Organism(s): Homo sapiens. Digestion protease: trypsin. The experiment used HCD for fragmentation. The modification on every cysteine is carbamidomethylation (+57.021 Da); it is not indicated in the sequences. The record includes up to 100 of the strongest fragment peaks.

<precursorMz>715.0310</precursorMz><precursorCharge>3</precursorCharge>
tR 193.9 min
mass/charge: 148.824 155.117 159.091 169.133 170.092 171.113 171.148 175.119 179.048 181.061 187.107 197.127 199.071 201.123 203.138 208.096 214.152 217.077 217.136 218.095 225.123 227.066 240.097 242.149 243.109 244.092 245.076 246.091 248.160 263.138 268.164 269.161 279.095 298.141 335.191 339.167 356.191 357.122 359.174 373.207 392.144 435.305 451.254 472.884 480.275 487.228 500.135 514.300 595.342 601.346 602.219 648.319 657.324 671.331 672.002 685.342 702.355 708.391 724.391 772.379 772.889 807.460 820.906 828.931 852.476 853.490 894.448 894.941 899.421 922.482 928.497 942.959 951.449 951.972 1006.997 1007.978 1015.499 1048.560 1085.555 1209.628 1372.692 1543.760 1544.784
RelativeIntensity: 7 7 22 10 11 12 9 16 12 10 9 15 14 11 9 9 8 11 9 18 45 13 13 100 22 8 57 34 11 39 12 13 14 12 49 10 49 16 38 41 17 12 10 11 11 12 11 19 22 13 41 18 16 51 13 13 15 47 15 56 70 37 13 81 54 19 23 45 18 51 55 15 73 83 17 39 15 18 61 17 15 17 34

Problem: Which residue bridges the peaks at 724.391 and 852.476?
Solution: With a residue mass of 128.095, lysine (K) matches the gap of 128.085.

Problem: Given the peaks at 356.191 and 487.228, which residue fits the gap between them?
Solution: The gap equals 131.037 and corresponds to methionine (M), which has a residue mass of 131.040.

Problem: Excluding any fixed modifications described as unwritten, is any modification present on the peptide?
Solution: None.

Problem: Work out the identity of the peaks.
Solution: 248.160 y2+ +TK; 335.191 y3+ +S; 595.342 y5+ +FL; 724.391 y6+ +E; 852.476 y7+ +K; 1209.628 y10+ +EEV; 1372.692 y11+ +Y; 1543.760 y13+ +GN; 772.379 y13++; 828.931 y14++ +L; 894.448 y15++ +M; 1015.499 y17++ +QN; 242.149 b2+ +IQ; 356.191 b3+ +N; 487.228 b4+ +M; 942.959 y16-NH3++; 1006.997 y17-NH3++; 225.123 b2-NH3+; 339.167 b3-NH3+; 214.152 a2+; 359.174 int NML

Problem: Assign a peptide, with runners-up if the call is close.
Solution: IQNMLGNYEEVKEFLSTK (confident, 99%)

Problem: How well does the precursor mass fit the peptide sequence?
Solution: Taking 715.0295 as the calculated m/z, the error equals +2.1 ppm.